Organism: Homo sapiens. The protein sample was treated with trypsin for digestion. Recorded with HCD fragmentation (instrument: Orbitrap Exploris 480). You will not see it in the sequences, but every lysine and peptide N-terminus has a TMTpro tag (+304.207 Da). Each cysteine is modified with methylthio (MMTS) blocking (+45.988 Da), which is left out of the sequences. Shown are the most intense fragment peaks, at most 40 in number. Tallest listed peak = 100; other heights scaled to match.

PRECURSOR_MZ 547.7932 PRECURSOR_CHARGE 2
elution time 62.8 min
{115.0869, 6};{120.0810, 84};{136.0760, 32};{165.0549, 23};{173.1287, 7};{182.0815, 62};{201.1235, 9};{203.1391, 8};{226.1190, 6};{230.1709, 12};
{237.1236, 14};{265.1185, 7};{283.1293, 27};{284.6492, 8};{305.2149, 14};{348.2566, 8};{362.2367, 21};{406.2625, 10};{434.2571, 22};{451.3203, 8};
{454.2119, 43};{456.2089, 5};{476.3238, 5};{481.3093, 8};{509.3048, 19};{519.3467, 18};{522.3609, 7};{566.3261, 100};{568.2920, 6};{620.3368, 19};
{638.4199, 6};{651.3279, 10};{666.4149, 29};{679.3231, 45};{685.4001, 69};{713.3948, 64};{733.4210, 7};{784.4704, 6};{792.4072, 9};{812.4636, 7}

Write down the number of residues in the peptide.
The peptide has 7 residues.

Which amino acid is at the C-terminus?
Y, tyrosine.

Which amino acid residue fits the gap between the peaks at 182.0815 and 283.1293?
A residue mass of 101.0477, that of threonine (T), matches the observed gap of 101.0478.

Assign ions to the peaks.
y1 = 182.0815; y2 = 283.1293; b1 = 362.2367; b2 = 509.3048; b3 = 566.3261; b4 = 713.3948; b5 = 812.4636; y2-H2O = 265.1185; a2 = 481.3093; a4 = 685.4001; a5 = 784.4704; internal VT-CO = 173.1287; internal VT = 201.1235; F immonium = 120.0810; Y immonium = 136.0760; whole tag = 305.2149

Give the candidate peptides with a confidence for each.
  GFGFVTY | 99%

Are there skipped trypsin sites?
None were missed.

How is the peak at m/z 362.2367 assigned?
Ion: b1. m/z: 362.2367. Corresponds to the first residue (G), charge 1+.

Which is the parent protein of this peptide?
Heterogeneous nuclear ribonucleoprotein A1 (HNRNPA1, P09651), residues 56 to 62 (other genes whose proteins hold it: 3).